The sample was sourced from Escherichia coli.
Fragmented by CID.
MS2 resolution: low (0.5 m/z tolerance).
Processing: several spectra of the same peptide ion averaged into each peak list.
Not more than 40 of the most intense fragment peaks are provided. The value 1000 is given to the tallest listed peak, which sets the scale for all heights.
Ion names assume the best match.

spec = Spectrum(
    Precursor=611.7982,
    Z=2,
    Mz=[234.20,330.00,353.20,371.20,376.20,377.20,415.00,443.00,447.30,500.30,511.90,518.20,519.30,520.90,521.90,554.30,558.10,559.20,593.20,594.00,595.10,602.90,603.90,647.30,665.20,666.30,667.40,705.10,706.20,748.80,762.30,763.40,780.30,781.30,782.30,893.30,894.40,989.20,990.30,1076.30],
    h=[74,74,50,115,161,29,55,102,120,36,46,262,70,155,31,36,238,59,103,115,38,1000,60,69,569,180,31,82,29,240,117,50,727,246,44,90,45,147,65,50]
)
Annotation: 234.20 y2 | 371.20 y3 | 518.20 y4 | 665.20 y5 | 780.30 y6 | 893.30 y7 | 447.30 y7++ | 520.90 y8++ | 330.00 b3 | 443.00 b4 | 558.10 b5 | 705.10 b6 | 989.20 b8 | 1076.30 b9 | 353.20 y3-H2O | 647.30 y5-H2O | 762.30 y6-H2O | 415.00 a4 | 602.90 p-H2O++ | 519.30 y4 isotope | 559.20 b5 isotope | 666.30 y5 isotope | 706.20 b6 isotope | 763.40 y6-H2O isotope | 781.30 y6 isotope | 894.40 y7 isotope | 990.30 b8 isotope
Shortlist:
#1 Q[Gln->pyro-Glu]AFLDFFHSK | very strong
Calculated mass: 1221.5819 Da; Bond coverage: 8 of 9; Species: Escherichia coli